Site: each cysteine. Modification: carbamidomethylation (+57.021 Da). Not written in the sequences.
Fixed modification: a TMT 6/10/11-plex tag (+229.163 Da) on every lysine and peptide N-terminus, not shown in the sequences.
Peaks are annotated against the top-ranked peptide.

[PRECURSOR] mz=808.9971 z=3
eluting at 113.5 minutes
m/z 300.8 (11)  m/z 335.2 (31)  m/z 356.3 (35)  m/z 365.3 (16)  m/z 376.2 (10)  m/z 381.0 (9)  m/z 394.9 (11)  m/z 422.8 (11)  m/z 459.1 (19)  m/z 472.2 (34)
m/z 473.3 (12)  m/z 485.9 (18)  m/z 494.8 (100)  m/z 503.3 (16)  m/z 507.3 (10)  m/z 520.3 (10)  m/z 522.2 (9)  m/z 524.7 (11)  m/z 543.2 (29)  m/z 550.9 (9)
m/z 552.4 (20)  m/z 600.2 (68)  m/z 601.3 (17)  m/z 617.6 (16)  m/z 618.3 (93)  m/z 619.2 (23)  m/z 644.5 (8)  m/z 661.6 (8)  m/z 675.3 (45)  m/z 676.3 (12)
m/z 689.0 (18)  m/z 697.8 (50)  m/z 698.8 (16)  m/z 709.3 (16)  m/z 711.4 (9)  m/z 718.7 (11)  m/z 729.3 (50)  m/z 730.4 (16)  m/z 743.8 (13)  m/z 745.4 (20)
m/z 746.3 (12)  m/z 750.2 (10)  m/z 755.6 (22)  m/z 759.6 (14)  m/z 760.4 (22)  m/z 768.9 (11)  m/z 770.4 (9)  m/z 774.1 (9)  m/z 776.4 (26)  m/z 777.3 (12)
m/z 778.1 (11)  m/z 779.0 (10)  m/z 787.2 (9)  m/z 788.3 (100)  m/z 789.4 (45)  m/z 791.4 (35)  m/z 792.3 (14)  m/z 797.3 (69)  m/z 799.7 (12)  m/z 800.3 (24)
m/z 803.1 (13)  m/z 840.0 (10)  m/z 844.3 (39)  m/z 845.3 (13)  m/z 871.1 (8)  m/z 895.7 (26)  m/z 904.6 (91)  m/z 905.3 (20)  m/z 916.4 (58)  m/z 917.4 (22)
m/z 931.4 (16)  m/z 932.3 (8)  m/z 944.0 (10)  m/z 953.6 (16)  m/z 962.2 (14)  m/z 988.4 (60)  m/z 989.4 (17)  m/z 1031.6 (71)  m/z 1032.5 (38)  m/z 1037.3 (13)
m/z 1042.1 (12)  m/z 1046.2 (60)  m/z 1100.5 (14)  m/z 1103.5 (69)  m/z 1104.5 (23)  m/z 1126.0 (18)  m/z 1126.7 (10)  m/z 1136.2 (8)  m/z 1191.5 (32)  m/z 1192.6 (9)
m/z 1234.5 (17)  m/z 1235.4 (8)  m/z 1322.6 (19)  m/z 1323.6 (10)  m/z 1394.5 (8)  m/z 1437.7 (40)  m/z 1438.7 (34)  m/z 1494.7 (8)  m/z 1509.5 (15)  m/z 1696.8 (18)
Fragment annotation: 335.2 -> y2, 472.2 -> y3, 543.2 -> y4, 600.2 -> y5, 729.3 -> y6, 365.3 -> y6^2+, 844.3 -> y7, 422.8 -> y7^2+, 931.4 -> y8, 988.4 -> y9, 494.8 -> y9^2+, 1103.5 -> y10, 552.4 -> y10^2+, 1234.5 -> y11, 1394.5 -> y12, 697.8 -> y12^2+, 1509.5 -> y13, 755.6 -> y13^2+, 904.6 -> y16^2+, 1042.1 -> y18^2+, 503.3 -> b2, 618.3 -> b3, 675.3 -> b4, 788.3 -> b5, 916.4 -> b6, 1031.6 -> b7, 1191.5 -> b8, 1322.6 -> b9, 661.6 -> b9^2+, 1437.7 -> b10, 1494.7 -> b11, 791.4 -> b12^2+, 1696.8 -> b13, 1046.2 -> b17^2+, 1126.0 -> b18^2+, 485.9 -> y9-18^2+, 770.4 -> b5-18, 840.0 -> b13-18^2+, 760.4 -> a5, 803.1 -> precursor-18^3+, 473.3 -> y3 13C, 619.2 -> b3 13C, 676.3 -> b4 13C, 730.4 -> y6 13C, 789.4 -> b5 13C, 845.3 -> y7 13C, 917.4 -> b6 13C, 932.3 -> y8 13C, 989.4 -> y9 13C, 1032.5 -> b7 13C, 1104.5 -> y10 13C, 1192.6 -> b8 13C, 1235.4 -> y11 13C, 1323.6 -> b9 13C, 1438.7 -> b10 13C
Top hit: LCN[Deamidated]GIQDCMDGSDEGAHCR
Conf.: firm, 99%
Explained intensity: 72% | Bond coverage: 18 of 18 | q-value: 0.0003 | Protein: Prolow-density lipoprotein receptor-related protein 1 (Lrp1, G3V928) | Location: 92-110 | Order not fixed by the main ion series: none

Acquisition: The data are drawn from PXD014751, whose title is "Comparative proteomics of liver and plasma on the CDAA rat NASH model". Source species: Rattus norvegicus. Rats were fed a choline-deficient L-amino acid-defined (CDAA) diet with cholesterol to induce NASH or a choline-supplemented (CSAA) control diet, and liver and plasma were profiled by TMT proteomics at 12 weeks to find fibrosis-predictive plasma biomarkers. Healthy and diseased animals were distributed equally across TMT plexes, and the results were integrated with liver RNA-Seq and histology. The sample was digested using trypsin. Data were collected with CID fragmentation on Orbitrap Fusion Lumos. MS2 resolution: low (0.5 m/z tolerance).